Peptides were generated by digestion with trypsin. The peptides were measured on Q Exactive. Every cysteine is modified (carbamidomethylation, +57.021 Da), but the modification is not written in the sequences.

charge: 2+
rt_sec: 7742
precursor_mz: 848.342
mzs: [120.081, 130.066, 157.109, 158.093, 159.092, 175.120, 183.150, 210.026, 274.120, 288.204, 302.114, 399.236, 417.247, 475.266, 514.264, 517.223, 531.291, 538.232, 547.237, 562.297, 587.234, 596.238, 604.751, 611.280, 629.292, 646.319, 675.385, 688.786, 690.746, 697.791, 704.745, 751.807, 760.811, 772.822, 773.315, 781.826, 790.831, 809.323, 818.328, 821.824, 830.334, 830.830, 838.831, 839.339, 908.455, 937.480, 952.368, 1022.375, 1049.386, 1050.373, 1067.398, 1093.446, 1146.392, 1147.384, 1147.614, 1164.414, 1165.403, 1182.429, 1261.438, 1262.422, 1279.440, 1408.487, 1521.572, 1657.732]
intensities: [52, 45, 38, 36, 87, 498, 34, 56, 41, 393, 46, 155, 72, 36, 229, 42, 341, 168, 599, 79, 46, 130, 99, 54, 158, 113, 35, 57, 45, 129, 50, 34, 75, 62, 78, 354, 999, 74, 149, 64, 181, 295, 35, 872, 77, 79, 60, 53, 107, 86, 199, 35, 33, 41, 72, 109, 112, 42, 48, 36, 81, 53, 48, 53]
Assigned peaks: none made
Candidate sequences: no confident match
Precursor neutral mass: 1694.669 Da